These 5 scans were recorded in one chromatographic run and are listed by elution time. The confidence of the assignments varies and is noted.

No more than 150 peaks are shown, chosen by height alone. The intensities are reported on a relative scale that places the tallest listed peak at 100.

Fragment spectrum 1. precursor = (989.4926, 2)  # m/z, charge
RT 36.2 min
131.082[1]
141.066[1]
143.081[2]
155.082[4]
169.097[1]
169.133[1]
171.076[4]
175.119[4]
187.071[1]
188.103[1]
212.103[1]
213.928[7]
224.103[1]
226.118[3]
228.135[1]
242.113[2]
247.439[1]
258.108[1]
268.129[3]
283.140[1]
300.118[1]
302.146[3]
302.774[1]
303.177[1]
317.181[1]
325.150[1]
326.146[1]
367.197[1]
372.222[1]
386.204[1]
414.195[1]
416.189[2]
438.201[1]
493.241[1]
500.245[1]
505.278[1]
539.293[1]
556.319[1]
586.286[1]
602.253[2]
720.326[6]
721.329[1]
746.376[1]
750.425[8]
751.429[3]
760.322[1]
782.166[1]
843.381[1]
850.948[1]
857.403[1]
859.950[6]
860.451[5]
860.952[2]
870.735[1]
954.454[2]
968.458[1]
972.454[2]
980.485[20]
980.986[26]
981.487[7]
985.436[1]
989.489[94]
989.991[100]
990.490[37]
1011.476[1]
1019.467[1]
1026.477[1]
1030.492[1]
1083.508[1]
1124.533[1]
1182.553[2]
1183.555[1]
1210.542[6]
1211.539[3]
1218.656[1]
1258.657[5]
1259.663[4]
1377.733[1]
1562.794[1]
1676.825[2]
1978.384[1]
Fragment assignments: y1 +R = 175.119, y3 +GA = 303.177, y6 +GPV = 556.319, y14 = 1218.656, y18 = 1562.794, y19^2+ +R = 859.950, b4 = 416.189, b6 +GE = 602.253, b8 +TG = 760.322, b11 +PAG = 985.436, b14 +PAG = 1210.542, y6-NH3 = 539.293, y15-NH3 = 1258.657, y19-H2O^2+ = 850.948, a14 = 1182.553, parent-H2O^2+ = 980.485, parent-NH3^2+ = 980.986, parent^2+ = 989.489, internal GP(ox)-CO = 143.081, internal GP = 155.082, internal PA = 169.097, internal GP(ox) = 171.076, internal GE = 187.071, internal GPA = 226.118, internal VGA = 228.135, internal AGP(ox) = 242.113, internal GPAG = 283.140, internal P(ox)VGP = 367.197, y19^2+ isotope = 860.451, y19^2+ 2nd isotope = 860.952, parent-NH3^2+ isotope = 981.487, parent^2+ isotope = 989.991, parent^2+ 2nd isotope = 990.490, a14 isotope = 1183.555, b14 isotope = 1211.539, y15-NH3 isotope = 1259.663
Proposed sequence: SGDRGETGPAGPAGP(ox)VGPVGAR
Match confidence: 35%

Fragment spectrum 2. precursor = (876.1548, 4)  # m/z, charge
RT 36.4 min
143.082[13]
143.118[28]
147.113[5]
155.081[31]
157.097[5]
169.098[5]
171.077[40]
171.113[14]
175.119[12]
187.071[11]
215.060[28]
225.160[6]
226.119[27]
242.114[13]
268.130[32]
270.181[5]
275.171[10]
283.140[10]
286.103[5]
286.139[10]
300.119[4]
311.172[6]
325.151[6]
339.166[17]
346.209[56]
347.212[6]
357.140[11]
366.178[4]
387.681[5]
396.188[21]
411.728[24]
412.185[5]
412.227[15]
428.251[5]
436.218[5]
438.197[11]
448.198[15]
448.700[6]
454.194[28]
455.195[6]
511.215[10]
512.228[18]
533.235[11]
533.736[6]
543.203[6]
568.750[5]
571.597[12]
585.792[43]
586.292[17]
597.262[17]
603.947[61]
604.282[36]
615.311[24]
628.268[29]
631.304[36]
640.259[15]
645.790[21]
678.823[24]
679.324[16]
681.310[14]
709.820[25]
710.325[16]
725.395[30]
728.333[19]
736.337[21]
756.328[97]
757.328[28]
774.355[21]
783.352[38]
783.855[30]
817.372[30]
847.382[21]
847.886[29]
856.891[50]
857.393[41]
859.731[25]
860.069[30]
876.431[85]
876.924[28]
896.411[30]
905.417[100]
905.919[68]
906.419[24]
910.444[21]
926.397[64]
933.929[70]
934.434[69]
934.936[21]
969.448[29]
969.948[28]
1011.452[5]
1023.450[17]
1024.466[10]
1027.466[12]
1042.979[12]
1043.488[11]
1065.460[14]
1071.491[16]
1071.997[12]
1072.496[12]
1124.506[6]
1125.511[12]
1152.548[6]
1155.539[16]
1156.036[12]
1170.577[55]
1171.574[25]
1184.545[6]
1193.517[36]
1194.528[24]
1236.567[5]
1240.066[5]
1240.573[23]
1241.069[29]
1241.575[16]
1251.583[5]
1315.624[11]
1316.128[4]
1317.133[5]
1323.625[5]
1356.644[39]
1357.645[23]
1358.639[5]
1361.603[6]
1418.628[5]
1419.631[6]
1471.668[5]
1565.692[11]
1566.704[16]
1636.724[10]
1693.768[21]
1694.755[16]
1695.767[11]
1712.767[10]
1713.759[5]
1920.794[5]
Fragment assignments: y1 +K = 147.113, y3 +GA = 275.171, y4 +A = 346.209, y7 +P(ox)GD = 631.304, y9 +GE = 817.372, y13 = 1170.577, y13^2+ = 585.792, b3 +GAP(ox) = 242.114, b8 = 756.328, b10 +P(ox)G = 926.397, b11 +P = 1023.450, b11^2+ = 512.228, b12^2+ +P(ox) = 568.750, b13 +G = 1193.517, b13^2+ = 597.262, b14^2+ +P = 645.790, b15 +A = 1361.603, b15^2+ = 681.310, b16 +G = 1418.628, b16^2+ = 709.820, b17 +F = 1565.692, b17^2+ = 783.352, b18 +A = 1636.724, b19 +G = 1693.768, b19^2+ = 847.382, y19-NH3^2+ = 847.886, y20-NH3^2+ = 896.411, b17-H2O^2+ = 774.355, b24-NH3^2+ = 1065.460, a8 = 728.333, internal GPA = 226.119, internal P(ox)GP = 268.130, internal GQP = 283.140, internal P(ox)GD = 286.103, internal GEP(ox) = 300.119, internal GPP(ox)G = 325.151, internal P(ox)GPA = 339.166, internal AP(ox)GD = 357.140, internal P(ox)GPAG = 396.188, internal PP(ox)GPA = 436.218, internal P(ox)GPP(ox)G = 438.197, internal PP(ox)GAD = 454.194, internal PP(ox)GADG = 511.215, internal P(ox)GDRGE = 628.268, y4 isotope = 347.212, internal PP(ox)GAD isotope = 455.195, y13^2+ isotope = 586.292, b16^2+ isotope = 710.325, b8 isotope = 757.328, b17^2+ isotope = 783.855, y13 isotope = 1171.574, b13 isotope = 1194.528, b16 isotope = 1419.631, b17 isotope = 1566.704
Proposed sequence: GAP(ox)GDRGEP(ox)GPP(ox)GPAGFAGPP(ox)GADGQPGAKGEP(ox)GDAGAK
Match confidence: 70%

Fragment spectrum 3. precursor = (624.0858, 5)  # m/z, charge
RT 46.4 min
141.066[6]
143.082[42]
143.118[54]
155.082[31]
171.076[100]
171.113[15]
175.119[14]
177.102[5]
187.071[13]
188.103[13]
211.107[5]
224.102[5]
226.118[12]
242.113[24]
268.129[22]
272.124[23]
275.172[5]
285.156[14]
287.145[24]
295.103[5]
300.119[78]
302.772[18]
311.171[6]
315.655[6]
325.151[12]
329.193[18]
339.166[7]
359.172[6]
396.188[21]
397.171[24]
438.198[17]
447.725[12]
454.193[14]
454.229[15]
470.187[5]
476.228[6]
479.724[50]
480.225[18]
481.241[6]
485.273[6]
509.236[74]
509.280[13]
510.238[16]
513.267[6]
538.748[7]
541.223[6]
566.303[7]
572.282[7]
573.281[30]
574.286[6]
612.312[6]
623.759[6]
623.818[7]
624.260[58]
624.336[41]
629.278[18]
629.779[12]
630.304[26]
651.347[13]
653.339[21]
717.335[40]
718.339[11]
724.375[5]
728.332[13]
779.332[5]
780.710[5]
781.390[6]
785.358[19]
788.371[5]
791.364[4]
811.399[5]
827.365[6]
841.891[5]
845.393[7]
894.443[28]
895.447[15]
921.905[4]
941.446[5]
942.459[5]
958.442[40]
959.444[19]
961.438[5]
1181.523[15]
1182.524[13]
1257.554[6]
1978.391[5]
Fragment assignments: y1 +R = 175.119, y3 +GP = 329.193, y4 +M(ox) = 476.228, y5 +P = 573.281, y5^2+ = 287.145, y6 +G = 630.304, y6^2+ = 315.655, y7 +S = 717.335, y7^2+ = 359.172, y8 +A = 788.371, y9 +G = 845.393, y10 +P(ox) = 958.442, y10^2+ = 479.724, y13 +P(ox)GE = 1257.554, y13^2+ = 629.278, y17^2+ = 827.365, b2 +GL = 171.113, b5 +P(ox)GP(ox) = 454.229, y5-CH4SO = 509.280, y6-CH4SO = 566.303, y7-CH4SO = 653.339, y8-CH4SO = 724.375, y9-CH4SO = 781.390, y10-CH4SO = 894.443, y10-CH4SO^2+ = 447.725, a2 = 143.118, internal GAP = 226.118, internal P(ox)GA = 242.113, internal GPP(ox) = 268.129, internal P(ox)GE = 300.119, internal GPP(ox)G = 325.151, internal P(ox)GAP = 339.166, internal QGPP(ox) = 396.188, internal P(ox)GP(ox)P(ox) = 397.171, internal P(ox)GP(ox)P(ox)G = 454.193, internal P(ox)GEP(ox)G = 470.187, internal P(ox)P(ox)GAPG = 509.236, internal P(ox)GEP(ox)GA = 541.223, y10^2+ isotope = 480.225, internal P(ox)P(ox)GAPG isotope = 510.238, y5 isotope = 574.286, y13^2+ isotope = 629.779, y7 isotope = 718.339, y10-CH4SO isotope = 895.447, y10 isotope = 959.444
Proposed sequence: GLP(ox)GP(ox)P(ox)GAPGPQGFQGPP(ox)GEP(ox)GEP(ox)GASGPM(ox)GPR
Match confidence: 20%
Runners-up: GLP(ox)GPP(ox)GAP(ox)GPQGFQGP(ox)PGEP(ox)GEP(ox)GASGPM(ox)GPR (prob. 5%); GLP(ox)GP(ox)P(ox)GAP(ox)GPQGFQGPPGEP(ox)GEP(ox)GASGPM(ox)GPR (prob. 5%)
The fragments leave the site open.

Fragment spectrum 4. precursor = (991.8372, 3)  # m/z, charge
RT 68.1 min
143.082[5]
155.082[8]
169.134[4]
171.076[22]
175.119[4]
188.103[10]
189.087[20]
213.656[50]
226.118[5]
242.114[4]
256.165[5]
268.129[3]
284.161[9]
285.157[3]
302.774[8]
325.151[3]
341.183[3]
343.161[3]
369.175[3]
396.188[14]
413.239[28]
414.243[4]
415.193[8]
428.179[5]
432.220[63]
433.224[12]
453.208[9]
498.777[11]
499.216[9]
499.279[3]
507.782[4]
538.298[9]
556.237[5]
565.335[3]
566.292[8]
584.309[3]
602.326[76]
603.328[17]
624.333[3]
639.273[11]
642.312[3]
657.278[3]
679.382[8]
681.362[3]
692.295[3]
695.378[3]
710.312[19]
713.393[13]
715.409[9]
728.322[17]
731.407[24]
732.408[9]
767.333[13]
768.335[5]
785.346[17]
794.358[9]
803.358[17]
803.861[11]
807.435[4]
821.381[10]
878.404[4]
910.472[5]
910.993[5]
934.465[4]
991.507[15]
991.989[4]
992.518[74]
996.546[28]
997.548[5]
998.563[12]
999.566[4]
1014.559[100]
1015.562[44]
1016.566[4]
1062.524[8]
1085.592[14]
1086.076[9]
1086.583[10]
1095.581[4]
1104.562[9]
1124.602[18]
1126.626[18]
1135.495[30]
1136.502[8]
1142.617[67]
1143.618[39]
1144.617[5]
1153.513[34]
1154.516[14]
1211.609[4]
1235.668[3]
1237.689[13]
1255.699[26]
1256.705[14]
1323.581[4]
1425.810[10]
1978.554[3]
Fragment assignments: no assignments
Proposed sequence: unknown

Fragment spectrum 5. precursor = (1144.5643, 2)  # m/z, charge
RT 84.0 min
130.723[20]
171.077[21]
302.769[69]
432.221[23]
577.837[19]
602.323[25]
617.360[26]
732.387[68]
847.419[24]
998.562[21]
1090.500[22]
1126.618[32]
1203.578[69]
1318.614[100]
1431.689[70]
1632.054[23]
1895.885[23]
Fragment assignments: y5 = 617.360, y6 +D = 732.387, y7 +N(deam) = 847.419, y9 +QN(deam) = 1090.500, y10 +L = 1203.578, y11 +D = 1318.614, y12 +L = 1431.689
Proposed sequence: EISPDTTLLDLQN(deam)N(deam)DISELR
Match confidence: 65%
Runners-up: EISPDTTLLDLQ(deam)NN(deam)DISELR (prob. 25%)
The fragments leave the site open.

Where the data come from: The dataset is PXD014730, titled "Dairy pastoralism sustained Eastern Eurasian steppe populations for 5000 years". The sample material stems from Homo sapiens. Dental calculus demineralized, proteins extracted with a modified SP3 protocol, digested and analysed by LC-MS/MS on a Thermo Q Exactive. Proteins were subjected to digestion with trypsin. Spectra from Q Exactive.